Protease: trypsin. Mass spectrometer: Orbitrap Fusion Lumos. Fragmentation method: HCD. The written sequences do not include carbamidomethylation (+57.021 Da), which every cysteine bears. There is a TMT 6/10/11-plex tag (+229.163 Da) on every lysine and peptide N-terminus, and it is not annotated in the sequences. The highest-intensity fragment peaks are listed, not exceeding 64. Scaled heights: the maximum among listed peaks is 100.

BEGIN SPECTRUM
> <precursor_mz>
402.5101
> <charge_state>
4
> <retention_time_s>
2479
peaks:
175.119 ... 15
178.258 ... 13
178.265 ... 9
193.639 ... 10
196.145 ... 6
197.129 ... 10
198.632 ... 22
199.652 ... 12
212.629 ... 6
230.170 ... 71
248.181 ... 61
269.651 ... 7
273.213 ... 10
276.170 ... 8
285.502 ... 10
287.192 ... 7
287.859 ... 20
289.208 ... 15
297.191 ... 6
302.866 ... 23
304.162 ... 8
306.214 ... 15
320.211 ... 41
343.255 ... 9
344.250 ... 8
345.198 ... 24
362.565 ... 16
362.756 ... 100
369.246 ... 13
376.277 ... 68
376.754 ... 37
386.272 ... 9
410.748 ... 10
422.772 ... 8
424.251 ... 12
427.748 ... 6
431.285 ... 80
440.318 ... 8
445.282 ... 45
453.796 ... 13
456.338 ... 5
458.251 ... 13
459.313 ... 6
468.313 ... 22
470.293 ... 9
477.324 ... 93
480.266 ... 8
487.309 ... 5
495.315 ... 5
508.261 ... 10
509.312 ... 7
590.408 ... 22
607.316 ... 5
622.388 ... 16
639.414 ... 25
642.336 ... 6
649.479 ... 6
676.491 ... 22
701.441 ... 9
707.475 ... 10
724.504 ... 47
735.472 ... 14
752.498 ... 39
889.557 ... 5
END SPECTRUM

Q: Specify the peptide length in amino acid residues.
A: 10 residues.

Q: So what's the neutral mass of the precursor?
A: A neutral mass of 1606.011 Da follows from (m/z − 1.00728) × 4.

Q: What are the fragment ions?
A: y1 at 376.277, y2 at 477.324, y3 at 590.408, b1 at 386.272, b1++ at 193.639, b4 at 639.414, b4++ at 320.211, b5 at 752.498, b5++ at 376.754, b6 at 889.557, b6++ at 445.282, b6+++ at 297.191, b7++ at 509.312, y2-H2O at 459.313, y3-NH3++ at 287.192, y4-NH3 at 701.441, b2-NH3 at 468.313, b4-NH3 at 622.388, b5-NH3 at 735.472, a5 at 724.504, cleaved tag at 230.170

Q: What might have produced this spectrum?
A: RVPGLHQLTK
Confidence: 99%

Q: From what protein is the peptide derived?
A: Ribonuclease P protein subunit p25-like protein (Rpp25l, A0A9J7GPW1), residues 134 to 143; the same sequence is also encoded elsewhere (other genes: 1).